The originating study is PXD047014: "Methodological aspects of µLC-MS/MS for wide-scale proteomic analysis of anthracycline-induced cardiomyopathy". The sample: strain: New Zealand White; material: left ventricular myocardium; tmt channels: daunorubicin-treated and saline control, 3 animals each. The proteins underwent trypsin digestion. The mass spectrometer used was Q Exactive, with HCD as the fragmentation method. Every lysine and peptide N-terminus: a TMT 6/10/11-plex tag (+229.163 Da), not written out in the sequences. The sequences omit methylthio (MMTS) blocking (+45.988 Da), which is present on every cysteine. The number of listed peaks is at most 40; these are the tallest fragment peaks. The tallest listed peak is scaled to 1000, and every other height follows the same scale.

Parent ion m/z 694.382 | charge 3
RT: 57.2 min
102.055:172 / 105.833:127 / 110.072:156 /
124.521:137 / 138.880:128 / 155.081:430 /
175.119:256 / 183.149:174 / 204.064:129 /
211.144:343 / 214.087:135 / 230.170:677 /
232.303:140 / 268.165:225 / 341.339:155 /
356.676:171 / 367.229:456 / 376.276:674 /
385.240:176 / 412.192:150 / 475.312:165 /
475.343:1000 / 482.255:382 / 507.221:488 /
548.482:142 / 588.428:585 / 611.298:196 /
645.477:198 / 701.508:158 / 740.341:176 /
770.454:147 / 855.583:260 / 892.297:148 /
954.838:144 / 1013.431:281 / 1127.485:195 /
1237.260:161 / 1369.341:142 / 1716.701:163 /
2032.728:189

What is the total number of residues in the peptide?
Length: 15 residues.

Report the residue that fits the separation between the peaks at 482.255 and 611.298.
A difference of 129.043 is observed; it matches glutamate (E), residue mass 129.043.

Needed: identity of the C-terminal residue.
It is lysine (K).

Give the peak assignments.
376.28: y1
475.34: y2
588.43: y3
701.51: y4
855.58: y6
367.23: b1
482.26: b2
611.30: b3
740.34: b4
1013.43: b7
507.22: b7++
1127.49: b8
412.19: b5-H2O++
155.08: int. GP
183.15: int. PL-CO
211.14: int. PL
268.17: int. GPL
102.06: imm. E
110.07: imm. H
230.17: cleaved tag

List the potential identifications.
HN(+0.98)EETGDNVGPLIVK
Chance of being right: 0.99

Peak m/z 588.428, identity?
The ion at m/z 588.428 is y3, corresponding to the last 3 residues (IVK), charge 1+.

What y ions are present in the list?
y1, y2, y3, y4 and y6.

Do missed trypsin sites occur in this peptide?
There are none.